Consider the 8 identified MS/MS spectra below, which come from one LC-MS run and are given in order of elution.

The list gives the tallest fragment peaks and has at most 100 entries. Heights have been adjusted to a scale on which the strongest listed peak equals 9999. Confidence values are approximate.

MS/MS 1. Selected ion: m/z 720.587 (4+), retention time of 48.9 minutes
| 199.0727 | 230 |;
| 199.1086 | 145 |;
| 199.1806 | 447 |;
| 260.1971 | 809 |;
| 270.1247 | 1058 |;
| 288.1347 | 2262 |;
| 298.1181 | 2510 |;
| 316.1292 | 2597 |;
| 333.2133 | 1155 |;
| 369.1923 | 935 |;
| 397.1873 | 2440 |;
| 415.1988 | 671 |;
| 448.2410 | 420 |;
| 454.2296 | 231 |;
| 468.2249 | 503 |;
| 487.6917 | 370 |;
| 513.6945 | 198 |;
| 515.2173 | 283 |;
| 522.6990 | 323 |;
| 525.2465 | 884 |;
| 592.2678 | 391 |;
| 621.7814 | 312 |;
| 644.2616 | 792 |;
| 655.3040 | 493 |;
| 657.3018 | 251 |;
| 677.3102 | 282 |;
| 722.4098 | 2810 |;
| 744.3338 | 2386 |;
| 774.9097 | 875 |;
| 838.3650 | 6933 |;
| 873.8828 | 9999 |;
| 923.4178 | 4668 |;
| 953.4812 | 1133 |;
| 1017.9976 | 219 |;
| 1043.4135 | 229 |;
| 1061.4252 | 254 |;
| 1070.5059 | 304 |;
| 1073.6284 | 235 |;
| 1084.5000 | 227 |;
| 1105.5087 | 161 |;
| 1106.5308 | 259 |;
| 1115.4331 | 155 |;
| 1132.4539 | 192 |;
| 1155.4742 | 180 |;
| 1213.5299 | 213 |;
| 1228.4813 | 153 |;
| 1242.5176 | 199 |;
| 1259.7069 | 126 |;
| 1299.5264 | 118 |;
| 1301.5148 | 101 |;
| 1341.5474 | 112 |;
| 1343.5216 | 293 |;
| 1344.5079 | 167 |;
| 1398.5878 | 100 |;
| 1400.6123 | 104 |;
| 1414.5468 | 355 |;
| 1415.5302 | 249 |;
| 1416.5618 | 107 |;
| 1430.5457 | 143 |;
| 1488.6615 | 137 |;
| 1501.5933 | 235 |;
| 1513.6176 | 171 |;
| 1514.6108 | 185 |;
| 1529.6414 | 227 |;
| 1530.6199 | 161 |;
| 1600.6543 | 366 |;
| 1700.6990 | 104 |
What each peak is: 953.4812: y(17)++; 260.1971: y(2)+; 644.2616: b(6)+; 487.6917: b(9)++; 522.6990: b(10)-NH3++; 515.2173: b(5)+; 1061.4252: b(10)+; 1073.6284: y(9)+; 1043.4135: b(10)-H2O+; 1017.9976: y(18)++; 1132.4539: b(11)+; 1115.4331: b(11)-NH3+; 1259.7069: y(10)+
Rank 1: GDRGEESNESAEASSNWEKQESIVLK
Match confidence: strong, 90%
Modifications: none | Calculated monoisotopic mass: 2878.3217 Da | Residues whose order the peaks leave open: G1-E5, S7-N8, E12-N16, E18-V24, L25-K26

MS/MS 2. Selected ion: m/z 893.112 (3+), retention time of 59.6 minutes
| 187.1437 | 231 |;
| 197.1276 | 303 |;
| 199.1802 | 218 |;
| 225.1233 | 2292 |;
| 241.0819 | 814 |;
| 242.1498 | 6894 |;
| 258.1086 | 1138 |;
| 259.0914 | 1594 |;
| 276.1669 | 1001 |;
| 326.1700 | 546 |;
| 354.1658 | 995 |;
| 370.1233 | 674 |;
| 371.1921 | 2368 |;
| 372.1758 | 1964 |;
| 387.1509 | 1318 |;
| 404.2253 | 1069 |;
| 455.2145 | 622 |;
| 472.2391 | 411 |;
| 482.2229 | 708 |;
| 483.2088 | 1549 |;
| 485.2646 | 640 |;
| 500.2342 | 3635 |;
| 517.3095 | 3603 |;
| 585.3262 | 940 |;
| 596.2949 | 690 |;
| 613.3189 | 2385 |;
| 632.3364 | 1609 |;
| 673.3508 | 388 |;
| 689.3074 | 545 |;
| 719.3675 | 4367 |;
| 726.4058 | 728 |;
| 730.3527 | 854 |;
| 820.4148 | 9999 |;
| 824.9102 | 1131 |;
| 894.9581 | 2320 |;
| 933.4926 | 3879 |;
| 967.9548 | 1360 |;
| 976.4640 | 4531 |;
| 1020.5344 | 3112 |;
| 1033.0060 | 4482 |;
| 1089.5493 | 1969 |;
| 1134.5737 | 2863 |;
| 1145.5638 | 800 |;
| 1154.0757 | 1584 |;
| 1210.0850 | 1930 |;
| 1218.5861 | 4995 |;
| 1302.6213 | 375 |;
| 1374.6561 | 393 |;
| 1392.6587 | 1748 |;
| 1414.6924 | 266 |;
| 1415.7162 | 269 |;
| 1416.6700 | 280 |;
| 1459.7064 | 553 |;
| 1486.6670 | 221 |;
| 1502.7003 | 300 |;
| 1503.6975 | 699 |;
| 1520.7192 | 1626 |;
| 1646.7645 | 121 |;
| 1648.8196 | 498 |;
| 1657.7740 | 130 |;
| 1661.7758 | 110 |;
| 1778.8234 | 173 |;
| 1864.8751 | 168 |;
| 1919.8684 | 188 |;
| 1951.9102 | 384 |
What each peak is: 820.4148: y(7)+; 242.1498: b(2)+; 1218.5861: y(21)++; 976.4640: y(17)++; 1033.0060: y(18)++; 719.3675: y(6)+; 933.4926: y(8)+; 500.2342: b(4)+; 517.3095: y(4)+; 1020.5344: y(9)+; 1134.5737: y(10)+; 613.3189: b(5)+; 371.1921: b(3)+; 225.1233: b(2)-NH3+; 1089.5493: y(19)++; 372.1758: int EEI; 1210.0850: y(21)-NH3++; 1392.6587: y(12)+; 1520.7192: y(13)+; 632.3364: y(5)+; 259.0914: int EE; 1154.0757: y(20)++; 483.2088: b(4)-NH3+; 967.9548: y(17)-NH3++; 387.1509: int QEE; 258.1086: int QE; 824.9102: y(14)++; 404.2253: y(3)+; 276.1669: y(2)+; 354.1658: b(3)-NH3+; 585.3262: a(5)+; 241.0819: int EE-H2O; 1145.5638: y(20)-NH3++; 726.4058: b(6)+; 482.2229: b(4)-H2O+; 1503.6975: y(13)-NH3+; 596.2949: b(5)-NH3+; 1648.8196: y(14)+; 472.2391: a(4)+; 1374.6561: y(12)-H2O+; 1951.9102: y(17)+; 1502.7003: y(13)-H2O+; 1864.8751: y(16)+
Rank 1: LQEEIISSEKQEENSLTSDLQTR
Match confidence: very strong, 99%
Modifications: none | Calculated monoisotopic mass: 2676.3090 Da | Residues whose order the peaks leave open: L1-Q2, S8-E9, T22-R23

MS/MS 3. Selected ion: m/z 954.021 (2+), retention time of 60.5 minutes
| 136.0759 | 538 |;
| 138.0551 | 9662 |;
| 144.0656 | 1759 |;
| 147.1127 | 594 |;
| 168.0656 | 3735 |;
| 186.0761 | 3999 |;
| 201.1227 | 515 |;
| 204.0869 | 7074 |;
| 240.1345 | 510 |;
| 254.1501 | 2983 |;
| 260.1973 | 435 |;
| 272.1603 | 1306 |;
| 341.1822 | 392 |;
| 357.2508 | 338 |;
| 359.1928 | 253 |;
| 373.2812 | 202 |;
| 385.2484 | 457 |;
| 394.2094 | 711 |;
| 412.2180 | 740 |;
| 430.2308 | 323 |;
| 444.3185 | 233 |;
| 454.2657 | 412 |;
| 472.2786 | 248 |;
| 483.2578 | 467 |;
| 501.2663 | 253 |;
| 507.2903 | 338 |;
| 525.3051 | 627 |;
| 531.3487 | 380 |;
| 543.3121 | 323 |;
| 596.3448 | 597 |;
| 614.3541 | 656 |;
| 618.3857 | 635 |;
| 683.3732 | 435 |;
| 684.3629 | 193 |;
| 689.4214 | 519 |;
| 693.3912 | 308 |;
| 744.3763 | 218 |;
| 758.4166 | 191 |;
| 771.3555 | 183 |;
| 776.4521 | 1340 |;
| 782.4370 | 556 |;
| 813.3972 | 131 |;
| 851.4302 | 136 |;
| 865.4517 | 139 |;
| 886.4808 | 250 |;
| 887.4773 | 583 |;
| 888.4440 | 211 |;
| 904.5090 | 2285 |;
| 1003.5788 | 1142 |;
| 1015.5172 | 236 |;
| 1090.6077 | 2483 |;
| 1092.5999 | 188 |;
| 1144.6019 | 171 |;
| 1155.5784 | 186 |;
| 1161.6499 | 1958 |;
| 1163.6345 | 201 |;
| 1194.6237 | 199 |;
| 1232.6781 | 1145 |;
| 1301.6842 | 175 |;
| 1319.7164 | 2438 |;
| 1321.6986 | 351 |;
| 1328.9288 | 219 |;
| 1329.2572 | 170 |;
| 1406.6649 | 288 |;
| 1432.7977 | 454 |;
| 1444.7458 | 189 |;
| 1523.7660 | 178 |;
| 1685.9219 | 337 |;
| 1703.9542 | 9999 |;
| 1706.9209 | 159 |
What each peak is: 1319.7164: b(14)+; 525.3051: b(6)+; 201.1227: b(2)+; 1432.7977: b(15)+; 683.3732: y(6)-H2O+; 507.2903: b(6)-H2O+; 693.3912: b(8)+; 886.4808: y(8)+; 1015.5172: y(9)+; 684.3629: y(6)-NH3+; 1706.9209: y(17)+
Rank 1: SIIPGGPAAKEGQILQGDR
Match confidence: strong, 90%
Modifications: none | Calculated monoisotopic mass: 1906.0272 Da | Residues whose order the peaks leave open: S1-I2, I3-G6, P7-A8, A9-K10, G12-I14, Q16-R19

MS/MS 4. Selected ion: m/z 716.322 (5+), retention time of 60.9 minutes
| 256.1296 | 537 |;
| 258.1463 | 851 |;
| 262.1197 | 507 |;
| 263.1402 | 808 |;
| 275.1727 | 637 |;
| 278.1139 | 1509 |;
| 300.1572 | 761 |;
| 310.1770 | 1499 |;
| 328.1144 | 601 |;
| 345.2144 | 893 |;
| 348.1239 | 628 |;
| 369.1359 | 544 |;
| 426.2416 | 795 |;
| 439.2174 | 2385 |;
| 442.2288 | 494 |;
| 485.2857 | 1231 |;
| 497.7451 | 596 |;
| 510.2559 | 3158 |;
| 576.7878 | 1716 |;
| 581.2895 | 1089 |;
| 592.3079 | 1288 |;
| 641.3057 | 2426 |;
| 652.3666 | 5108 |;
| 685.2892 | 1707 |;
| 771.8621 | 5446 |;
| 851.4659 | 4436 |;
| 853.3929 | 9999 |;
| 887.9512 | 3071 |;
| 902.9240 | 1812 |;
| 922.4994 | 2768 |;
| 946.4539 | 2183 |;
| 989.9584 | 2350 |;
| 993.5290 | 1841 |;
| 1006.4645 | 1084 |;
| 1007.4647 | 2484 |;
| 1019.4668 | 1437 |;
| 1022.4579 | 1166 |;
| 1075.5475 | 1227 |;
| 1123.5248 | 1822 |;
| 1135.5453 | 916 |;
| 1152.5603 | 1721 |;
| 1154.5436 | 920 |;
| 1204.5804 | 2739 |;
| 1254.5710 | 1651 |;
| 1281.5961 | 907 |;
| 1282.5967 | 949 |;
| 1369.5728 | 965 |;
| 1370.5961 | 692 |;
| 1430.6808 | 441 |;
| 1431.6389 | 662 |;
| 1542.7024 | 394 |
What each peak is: 853.3929: y(13)++; 771.8621: y(12)++; 851.4659: y(6)+; 641.3057: y(10)++; 989.9584: y(16)++; 946.4539: y(15)++; 1123.5248: b(10)+; 902.9240: y(14)++; 1152.5603: y(9)+; 576.7878: y(9)++; 685.2892: b(12)++; 1254.5710: b(11)+; 278.1139: int YN; 1022.4579: b(9)+; 1369.5728: b(12)+; 1282.5967: y(10)+ M+1; 1135.5453: y(9)-NH3+; 1281.5961: y(10)+; 258.1463: y(2)-NH3+; 263.1402: int VY; 426.2416: y(6)++; 275.1727: y(2)+; 348.1239: int TMD; 262.1197: int NF; 1542.7024: y(12)+
Rank 1: MGESSLRNFTMDTESSVYNFEGEDYREKQK
Match confidence: strong, 90%
Modifications: none | Calculated monoisotopic mass: 3576.5773 Da | Residues whose order the peaks leave open: M1-F9, T13-E14, N19-F20, G22-D24, Y25-K28, Q29-K30

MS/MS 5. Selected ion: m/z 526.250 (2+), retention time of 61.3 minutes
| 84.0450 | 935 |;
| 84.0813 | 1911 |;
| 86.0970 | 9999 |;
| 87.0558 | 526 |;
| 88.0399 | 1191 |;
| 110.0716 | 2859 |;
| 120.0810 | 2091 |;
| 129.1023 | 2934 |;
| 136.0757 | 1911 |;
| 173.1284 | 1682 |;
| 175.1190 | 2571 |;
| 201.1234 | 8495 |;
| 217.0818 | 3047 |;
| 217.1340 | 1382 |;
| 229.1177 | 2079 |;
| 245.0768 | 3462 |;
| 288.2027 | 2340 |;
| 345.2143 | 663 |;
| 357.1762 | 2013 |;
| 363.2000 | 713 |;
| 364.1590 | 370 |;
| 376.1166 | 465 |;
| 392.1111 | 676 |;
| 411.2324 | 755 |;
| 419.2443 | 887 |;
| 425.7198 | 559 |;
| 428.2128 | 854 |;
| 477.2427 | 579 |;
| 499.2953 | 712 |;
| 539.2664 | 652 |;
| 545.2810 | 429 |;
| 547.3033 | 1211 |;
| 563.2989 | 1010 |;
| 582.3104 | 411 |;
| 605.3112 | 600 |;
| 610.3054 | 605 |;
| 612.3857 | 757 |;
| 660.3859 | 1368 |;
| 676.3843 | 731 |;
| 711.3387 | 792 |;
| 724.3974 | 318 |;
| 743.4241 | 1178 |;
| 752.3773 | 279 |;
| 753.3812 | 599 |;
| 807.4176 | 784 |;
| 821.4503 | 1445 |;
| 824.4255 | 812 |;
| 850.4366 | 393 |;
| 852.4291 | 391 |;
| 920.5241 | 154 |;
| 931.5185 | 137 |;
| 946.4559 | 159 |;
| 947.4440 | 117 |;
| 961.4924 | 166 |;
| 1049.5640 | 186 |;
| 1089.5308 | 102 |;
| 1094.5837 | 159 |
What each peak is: 86.0970: imm(L/I); 245.0768: b(2)+; 217.0818: a(2)+; 175.1190: y(1)+; 288.2027: y(2)+; 660.3859: y(5)+; 547.3033: y(4)+; 88.0399: a(1)+; 743.4241: y(6)-CH4SO+; 84.0450: imm(E-H2O); 419.2443: y(3)+; 807.4176: y(6)+; 392.1111: b(3)+
Rank 1: DEM[Oxidation]LQMIR
Match confidence: very strong, 98%
Modifications: oxidation on M3 | Calculated monoisotopic mass: 1050.4838 Da | Residues whose order the peaks leave open: D1-E2
Looks chimeric with: DLANLEVPHELPTK (3+), giving 229.1177: b(2)+; 345.2143: y(3)+; 724.3974: y(6)+; 821.4503: y(7)+; 920.5241: y(8)+; 1049.5640: y(9)+

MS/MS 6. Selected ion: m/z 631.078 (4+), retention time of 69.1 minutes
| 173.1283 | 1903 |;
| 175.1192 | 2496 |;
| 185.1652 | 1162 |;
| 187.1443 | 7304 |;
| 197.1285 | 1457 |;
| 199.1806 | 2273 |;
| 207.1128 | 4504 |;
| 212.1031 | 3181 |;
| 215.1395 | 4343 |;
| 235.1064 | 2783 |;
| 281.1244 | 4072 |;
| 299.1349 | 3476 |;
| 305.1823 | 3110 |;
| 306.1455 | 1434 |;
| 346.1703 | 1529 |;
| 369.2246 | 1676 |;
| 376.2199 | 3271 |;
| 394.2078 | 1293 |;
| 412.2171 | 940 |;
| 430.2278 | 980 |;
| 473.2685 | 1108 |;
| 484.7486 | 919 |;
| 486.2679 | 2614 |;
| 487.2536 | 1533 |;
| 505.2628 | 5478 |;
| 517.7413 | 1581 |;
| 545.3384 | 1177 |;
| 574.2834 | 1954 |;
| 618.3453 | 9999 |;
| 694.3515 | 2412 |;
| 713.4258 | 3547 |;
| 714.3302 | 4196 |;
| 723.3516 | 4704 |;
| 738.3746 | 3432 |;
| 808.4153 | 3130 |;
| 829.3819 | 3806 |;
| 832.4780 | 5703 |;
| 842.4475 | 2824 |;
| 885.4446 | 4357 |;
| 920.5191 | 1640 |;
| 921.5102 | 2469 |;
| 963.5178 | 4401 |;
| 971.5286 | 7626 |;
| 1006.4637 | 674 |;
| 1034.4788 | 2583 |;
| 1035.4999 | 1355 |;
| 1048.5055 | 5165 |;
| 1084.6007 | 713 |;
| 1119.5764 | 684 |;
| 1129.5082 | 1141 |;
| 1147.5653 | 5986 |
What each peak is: 618.3453: y(6)+; 187.1443: int TI-CO; 1147.5653: b(10)+; 832.4780: y(8)+; 505.2628: y(5)+; 723.3516: b(13)++; 207.1128: a(2)+; 963.5178: y(9)+; 215.1395: int TI; 281.1244: int PNS-H2O; 713.4258: y(7)-H2O+; 299.1349: int PNS; 376.2199: y(4)+; 212.1031: int PN; 305.1823: y(3)+; 235.1064: b(2)+; 1034.4788: b(9)+; 574.2834: b(10)++; 517.7413: b(9)++; 487.2536: y(5)-H2O+; 197.1285: int TI-H2O; 412.2171: int IPNS; 1119.5764: a(10)+
Rank 1: SFTPHQQAHIPNSIMTILEATGK
Match confidence: strong, 90%
Modifications: none | Calculated monoisotopic mass: 2520.2795 Da | Residues whose order the peaks leave open: S1-F2, T3-H9, P11-S13, T16-I17, T21-K23

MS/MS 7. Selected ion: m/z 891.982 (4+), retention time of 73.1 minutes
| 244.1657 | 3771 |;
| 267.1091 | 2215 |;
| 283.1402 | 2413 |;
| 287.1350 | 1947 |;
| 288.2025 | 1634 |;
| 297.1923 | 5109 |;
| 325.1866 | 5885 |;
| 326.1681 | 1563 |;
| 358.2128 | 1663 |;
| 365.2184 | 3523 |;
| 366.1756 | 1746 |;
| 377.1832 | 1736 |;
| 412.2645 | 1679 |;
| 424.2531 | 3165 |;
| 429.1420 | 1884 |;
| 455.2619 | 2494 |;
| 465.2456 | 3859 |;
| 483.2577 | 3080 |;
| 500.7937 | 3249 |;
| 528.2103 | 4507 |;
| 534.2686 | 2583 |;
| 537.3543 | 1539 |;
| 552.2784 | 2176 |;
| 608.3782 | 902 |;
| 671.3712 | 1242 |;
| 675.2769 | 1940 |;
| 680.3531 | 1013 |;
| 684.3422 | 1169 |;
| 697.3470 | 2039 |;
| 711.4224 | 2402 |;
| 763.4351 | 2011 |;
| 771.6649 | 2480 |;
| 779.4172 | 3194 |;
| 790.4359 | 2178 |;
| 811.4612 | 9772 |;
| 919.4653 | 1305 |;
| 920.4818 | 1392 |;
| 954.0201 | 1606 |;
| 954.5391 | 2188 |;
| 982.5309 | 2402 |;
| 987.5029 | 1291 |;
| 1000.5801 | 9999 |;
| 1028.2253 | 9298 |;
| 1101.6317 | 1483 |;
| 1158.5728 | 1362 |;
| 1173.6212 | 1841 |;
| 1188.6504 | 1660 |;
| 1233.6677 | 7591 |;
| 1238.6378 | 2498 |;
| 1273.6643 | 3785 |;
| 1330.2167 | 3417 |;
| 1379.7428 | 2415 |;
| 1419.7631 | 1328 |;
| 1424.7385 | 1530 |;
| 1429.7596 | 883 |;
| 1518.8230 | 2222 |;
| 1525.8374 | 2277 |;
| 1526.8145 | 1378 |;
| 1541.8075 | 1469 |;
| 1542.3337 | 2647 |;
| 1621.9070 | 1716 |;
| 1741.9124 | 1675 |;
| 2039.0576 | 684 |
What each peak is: 1000.5801: y(9)+; 1028.2253: y(31)+++; 325.1866: int AGPV; 465.2456: b(6)-H2O+; 1273.6643: y(25)++; 1330.2167: y(26)++; 500.7937: y(9)++; 779.4172: y(15)++; 424.2531: int PGAVV; 483.2577: b(6)+; 455.2619: a(6)+; 1379.7428: y(27)++; 790.4359: y(7)+; 287.1350: b(4)+; 1173.6212: y(23)++; 366.1756: b(5)-H2O+; 1741.9124: y(17)+; 358.2128: y(6)-H2O++; 1188.6504: y(11)+; 288.2025: y(2)+; 1101.6317: y(10)+; 1541.8075: y(31)++; 1526.8145: b(17)+; 671.3712: y(13)-H2O++; 680.3531: y(13)++; 2039.0576: y(20)+
Rank 1: ASAGPVPGAVVIAEGLHPSLPSPTGNSTPLGTSKEIR
Match confidence: strong, 90%
Modifications: none | Calculated monoisotopic mass: 3563.8948 Da | Residues whose order the peaks leave open: A1-G4, P5-V6, P7-V10, A13-E14, G15-H17, P18-L20, P21-S22, P23-T24, G25-N26, P29-L30, G31-E35, I36-R37

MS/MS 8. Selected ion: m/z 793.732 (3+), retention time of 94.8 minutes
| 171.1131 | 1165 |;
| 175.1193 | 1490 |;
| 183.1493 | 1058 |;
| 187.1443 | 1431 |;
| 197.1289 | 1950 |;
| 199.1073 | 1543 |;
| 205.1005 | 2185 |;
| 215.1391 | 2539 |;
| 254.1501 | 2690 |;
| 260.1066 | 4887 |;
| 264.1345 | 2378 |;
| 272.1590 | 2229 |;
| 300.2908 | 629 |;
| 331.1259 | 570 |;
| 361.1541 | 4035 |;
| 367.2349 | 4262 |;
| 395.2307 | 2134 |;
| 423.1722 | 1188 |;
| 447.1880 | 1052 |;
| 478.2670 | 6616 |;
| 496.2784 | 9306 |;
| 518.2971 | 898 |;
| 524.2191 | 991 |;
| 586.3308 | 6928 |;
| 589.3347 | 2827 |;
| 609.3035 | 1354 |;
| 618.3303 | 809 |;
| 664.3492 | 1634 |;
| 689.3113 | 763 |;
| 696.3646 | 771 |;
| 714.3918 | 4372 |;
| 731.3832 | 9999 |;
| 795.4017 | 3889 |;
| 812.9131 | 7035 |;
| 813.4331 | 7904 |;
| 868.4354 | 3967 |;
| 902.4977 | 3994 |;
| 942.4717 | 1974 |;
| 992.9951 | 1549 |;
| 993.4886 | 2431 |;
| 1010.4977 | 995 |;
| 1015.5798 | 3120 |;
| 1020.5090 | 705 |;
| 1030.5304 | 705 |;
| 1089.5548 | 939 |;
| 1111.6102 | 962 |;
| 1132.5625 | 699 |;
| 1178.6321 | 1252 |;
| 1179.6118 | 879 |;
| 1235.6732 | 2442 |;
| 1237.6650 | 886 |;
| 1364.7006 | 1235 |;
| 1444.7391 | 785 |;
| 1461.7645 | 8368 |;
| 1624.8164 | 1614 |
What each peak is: 731.3832: y(13)++; 496.2784: b(5)+; 1461.7645: y(13)+; 812.9131: y(14)++; 478.2670: b(5)-H2O+; 260.1066: int MQ; 367.2349: a(4)+; 361.1541: int TMQ; 902.4977: y(8)+; 868.4354: y(15)-NH3++; 1015.5798: y(9)+; 589.3347: y(5)+; 254.1501: a(3)+; 215.1391: int LT; 1235.6732: y(11)+; 993.4886: y(17)++ M+1; 264.1345: b(3)-H2O+; 272.1590: int GLT; 395.2307: b(4)+; 942.4717: y(16)++; 197.1289: a(2)+; 1624.8164: y(14)+; 992.9951: y(17)++; 187.1443: int LT-CO; 609.3035: b(6)-H2O+; 1178.6321: y(10)+; 1364.7006: y(12)+; 423.1722: int MQY; 171.1131: int LG; 447.1880: int YPEG; 524.2191: int TMQY; 518.2971: y(4)+; 618.3303: y(11)++; 1444.7391: y(13)-NH3+
Rank 1: [Gln->pyro-Glu]-QLGLTMQYPEGYLEALANKEK
Match confidence: very strong, 99%
Modifications: cyclisation to pyroglutamate on the N-terminus | Calculated monoisotopic mass: 2378.1828 Da | Residues whose order the peaks leave open: Q1-L4, M6-Q7, E14-L16, N18-K21

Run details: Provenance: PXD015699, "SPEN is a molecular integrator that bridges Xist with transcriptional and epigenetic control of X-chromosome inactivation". Source organism: Mus musculus. The study asks how the Xist-binding protein SPEN mediates gene silencing during X-chromosome loss of activity in mouse embryos and embryonic stem cells. Proteomics after GFP-trap pull-down from nuclear extracts was used to identify protein partners of SPEN's SPOC domain. Recorded for this sample: material: nuclear extract; extract: GFP-trap immunoprecipitate. The protein sample was treated with trypsin for digestion. Which instrument and fragmentation? Q Exactive HF-X and HCD.